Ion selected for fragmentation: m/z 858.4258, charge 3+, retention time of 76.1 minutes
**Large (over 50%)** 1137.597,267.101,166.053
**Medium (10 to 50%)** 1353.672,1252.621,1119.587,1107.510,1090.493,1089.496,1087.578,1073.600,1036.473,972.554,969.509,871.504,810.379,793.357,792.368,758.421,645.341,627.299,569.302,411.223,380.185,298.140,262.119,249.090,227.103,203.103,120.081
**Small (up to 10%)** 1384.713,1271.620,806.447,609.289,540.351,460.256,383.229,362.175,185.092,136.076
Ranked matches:
1. FNTGLGGYPEAITDPAYKGQILTM[+15.9949] | confident, 99%
Mods: oxidation on M24
Chemical formula: C116H177N27O37S
Bonds covered: 12 of 23
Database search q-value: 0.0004
Species: Homo sapiens
Measured neutral mass: 2572.256 Da
Ion assignments:
| m/z | ion |
|---|---|
| 166.053 | y1 |
| 267.101 | y2 |
| 380.185 | y3 |
| 806.447 | y7 |
| 969.509 | y8 |
| 1137.597 | y10 |
| 569.302 | y10^2 |
| 1252.621 | y11 |
| 1353.672 | y12 |
| 262.119 | b2 |
| 810.379 | b8 |
| 1036.473 | b10 |
| 1107.510 | b11 |
| 203.103 | y2-CH4SO |
| 249.090 | y2-H2O |
| 362.175 | y3-H2O |
| 1073.600 | y10-CH4SO |
| 1119.587 | y10-H2O |
| 792.368 | b8-H2O |
| 793.357 | b8-NH3 |
| 1089.496 | b11-H2O |
| 1090.493 | b11-NH3 |
| 227.103 | internal PE |
| 298.140 | internal PEA |
| 411.223 | internal PEAI |
| 460.256 | internal PAYK |
| 627.299 | internal PEAITD |
| 120.081 | F immonium |
| 136.076 | Y immonium |

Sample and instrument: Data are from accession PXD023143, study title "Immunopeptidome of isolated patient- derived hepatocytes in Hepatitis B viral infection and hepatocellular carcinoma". Taxonomy: Homo sapiens. Sample details: extract: HLA-I bound peptides (immunoprecipitation). Digestion enzyme: none used. Fragmentation by HCD; spectra measured on Orbitrap Fusion Lumos.